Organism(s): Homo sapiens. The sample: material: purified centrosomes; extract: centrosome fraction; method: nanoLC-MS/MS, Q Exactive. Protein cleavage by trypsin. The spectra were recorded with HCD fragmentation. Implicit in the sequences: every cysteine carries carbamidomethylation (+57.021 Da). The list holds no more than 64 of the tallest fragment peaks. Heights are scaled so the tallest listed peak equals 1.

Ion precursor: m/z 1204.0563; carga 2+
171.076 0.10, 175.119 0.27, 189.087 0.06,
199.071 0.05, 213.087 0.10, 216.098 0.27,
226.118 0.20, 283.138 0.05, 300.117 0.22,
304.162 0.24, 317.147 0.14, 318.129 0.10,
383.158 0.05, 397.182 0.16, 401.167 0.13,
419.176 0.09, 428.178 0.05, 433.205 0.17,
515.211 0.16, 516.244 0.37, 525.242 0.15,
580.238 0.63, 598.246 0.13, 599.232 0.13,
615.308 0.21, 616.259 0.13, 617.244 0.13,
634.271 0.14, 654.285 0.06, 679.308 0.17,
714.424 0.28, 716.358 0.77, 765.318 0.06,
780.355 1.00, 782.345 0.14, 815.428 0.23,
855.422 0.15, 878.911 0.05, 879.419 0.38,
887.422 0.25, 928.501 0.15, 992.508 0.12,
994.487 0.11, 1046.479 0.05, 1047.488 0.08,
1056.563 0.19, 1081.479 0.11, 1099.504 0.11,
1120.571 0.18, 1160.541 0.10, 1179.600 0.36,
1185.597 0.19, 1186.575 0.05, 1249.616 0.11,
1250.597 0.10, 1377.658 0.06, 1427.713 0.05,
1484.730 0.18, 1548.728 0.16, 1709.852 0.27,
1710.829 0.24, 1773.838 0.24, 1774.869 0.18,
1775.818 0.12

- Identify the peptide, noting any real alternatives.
  #1 TSETNTPQGNQEQLVTVM[Oxidation]EER 99%

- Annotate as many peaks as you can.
  171.076 -> b2-H2O+, 175.119 -> y1+, 189.087 -> b2+, 216.098 -> TN internal, 226.118 -> PQ internal, 283.138 -> PQG internal, 300.117 -> b3-H2O+, 304.162 -> y2+, 317.147 -> TNT internal, 318.129 -> b3+, 397.182 -> PQGN internal, 401.167 -> b4-H2O+, 419.176 -> b4+, 433.205 -> y3+, 515.211 -> b5-H2O+, 516.244 -> y4-CH4SO+, 525.242 -> PQGNQ internal, 580.238 -> y4+, 615.308 -> y5-CH4SO+, 616.259 -> b6-H2O+, 617.244 -> b6-NH3+, 634.271 -> b6+, 654.285 -> PQGNQE internal, 679.308 -> y5+, 716.358 -> y6-CH4SO+, 780.355 -> y6+, 815.428 -> y7-CH4SO+, 855.422 -> y15-CH4SO++, 878.911 -> y15-NH3++, 879.419 -> y7+, 887.422 -> y15++, 992.508 -> y8+, 1056.563 -> y9-CH4SO+, 1120.571 -> y9+, 1249.616 -> y10+, 1377.658 -> y11+, 1427.713 -> y12-CH4SO+, 1484.730 -> y13-CH4SO+, 1548.728 -> y13+, 1709.852 -> y15-CH4SO+, 1773.838 -> y15+

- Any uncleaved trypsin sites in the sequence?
  The peptide contains none.

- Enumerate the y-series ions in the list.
  y1, y2, y3, y4, y5, y6, y7, y8, y9, y10, y11, y13 and y15.

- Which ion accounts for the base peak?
  What appears at m/z 780.355 is y6+, namely the last 6 residues (TVMEER), charge 1+.